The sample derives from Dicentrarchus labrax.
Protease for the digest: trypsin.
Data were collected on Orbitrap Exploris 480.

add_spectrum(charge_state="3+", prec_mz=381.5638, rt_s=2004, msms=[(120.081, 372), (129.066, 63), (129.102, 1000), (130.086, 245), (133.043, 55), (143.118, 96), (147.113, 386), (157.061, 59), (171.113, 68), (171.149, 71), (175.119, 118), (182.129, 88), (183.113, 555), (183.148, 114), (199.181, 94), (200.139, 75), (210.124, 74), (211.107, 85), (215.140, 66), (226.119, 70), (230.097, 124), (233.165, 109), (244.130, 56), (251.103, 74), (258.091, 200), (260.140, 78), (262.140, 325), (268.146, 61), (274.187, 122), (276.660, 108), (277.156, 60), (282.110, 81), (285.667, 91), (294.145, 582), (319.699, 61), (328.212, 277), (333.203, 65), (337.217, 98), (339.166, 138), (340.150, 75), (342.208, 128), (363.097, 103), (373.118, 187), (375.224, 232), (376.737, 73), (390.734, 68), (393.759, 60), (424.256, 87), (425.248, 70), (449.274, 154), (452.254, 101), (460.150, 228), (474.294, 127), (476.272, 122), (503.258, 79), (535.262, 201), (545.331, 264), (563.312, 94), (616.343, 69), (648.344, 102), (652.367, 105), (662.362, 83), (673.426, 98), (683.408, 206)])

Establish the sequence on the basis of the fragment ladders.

The neutral mass of the precursor (m/z 381.5638, 3+) is 1141.670 Da.

y ions in order from the C-terminus, measured from water plus a proton (19.018):
y1 147.113: +128.095 = K
y2 262.140: +115.027 = D
y3 375.224: +113.084 = L/I
y4 474.294: +99.070 = V
y5 545.331: +71.037 = A
y6 673.426: +128.095 = K
End of the y ladder to MH+: 469.25 = a gap, left open

Putting the steps together: [gap 469.25]KAVLDK. This is not a full sequence. Each L may be isoleucine.

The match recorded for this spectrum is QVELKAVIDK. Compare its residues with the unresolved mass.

The gap of 469.25 is QVEL, calculated 469.254.
Peptide mass: 1141.671 Da (calculated).

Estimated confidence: 0.99
Peaks accounted for: 129.102 y1-H2O; 147.113 y1; 262.140 y2; 328.212 y6-H2O^2; 545.331 y5; 130.086 y1-NH3; 375.224 y3; 449.274 y8-H2O^2; 339.166 b3-H2O; 474.294 y4; 652.367 b6-NH3; 452.254 b4-H2O; 337.217 y6^2; 673.426 y6; 211.107 b2-NH3; 200.139 a2; 340.150 b3-NH3; 210.124 b2-H2O; 393.759 y7^2; 244.130 y2-H2O